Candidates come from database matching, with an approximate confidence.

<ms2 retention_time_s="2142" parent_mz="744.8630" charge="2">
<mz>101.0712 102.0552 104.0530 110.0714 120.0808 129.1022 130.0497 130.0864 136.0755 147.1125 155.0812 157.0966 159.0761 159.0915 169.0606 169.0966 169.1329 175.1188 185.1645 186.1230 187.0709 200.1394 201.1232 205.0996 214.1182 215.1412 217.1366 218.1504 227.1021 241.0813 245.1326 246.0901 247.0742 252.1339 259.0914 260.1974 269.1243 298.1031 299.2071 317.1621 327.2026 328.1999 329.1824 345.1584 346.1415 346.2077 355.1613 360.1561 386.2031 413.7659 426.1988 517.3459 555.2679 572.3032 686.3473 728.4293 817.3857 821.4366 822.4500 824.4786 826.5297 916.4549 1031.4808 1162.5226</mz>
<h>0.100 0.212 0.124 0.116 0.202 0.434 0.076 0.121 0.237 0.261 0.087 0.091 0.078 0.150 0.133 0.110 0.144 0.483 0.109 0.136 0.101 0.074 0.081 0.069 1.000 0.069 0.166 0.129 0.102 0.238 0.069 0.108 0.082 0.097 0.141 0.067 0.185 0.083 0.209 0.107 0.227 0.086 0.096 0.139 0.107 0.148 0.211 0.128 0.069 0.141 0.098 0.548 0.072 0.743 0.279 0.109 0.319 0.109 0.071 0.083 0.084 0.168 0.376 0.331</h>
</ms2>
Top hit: GGVIMDVMNPEQAK
ID confidence: 99%
Molecular formula: C62H105N17O21S2
Precursor mass error: +0.1 ppm
Intensity explained: 61%
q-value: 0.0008
Measured neutral mass: 1487.711 Da
Annotation: {"214.1182": "b3", "572.3032": "y5", "129.1022": "y1-H2O", "1031.4808": "y9", "1162.5226": "y10", "817.3857": "y7", "686.3473": "y6", "147.1125": "y1", "327.2026": "b4", "102.0552": "E immonium", "355.1613": "internal-PEQ", "299.2071": "a4", "916.4549": "y8", "217.1366": "internal-IM-CO", "346.2077": "y3", "345.1584": "internal-VMN", "186.1230": "a3", "218.1504": "y2", "360.1561": "internal-IMD", "104.0530": "M immonium", "130.0864": "y1-NH3", "246.0901": "internal-MN", "346.1415": "internal-MDV", "227.1021": "internal-PE", "101.0712": "Q immonium", "426.1988": "internal-PEQA", "329.1824": "y3-NH3", "157.0966": "internal-GV", "328.1999": "y3-H2O", "247.0742": "internal-MD", "201.1232": "y2-NH3", "200.1394": "y2-H2O", "245.1326": "internal-IM"}

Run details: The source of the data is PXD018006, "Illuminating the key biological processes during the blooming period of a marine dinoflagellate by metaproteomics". Sample from Prorocentrum donghaiense. Recorded for this sample: material: cells (field phytoplankton); setting: coastal sea, dinoflagellate bloom area; extract: tryptic peptides, high-pH reversed-phase fraction. The protease used was trypsin. How were the spectra acquired? On Q Exactive HF, using HCD.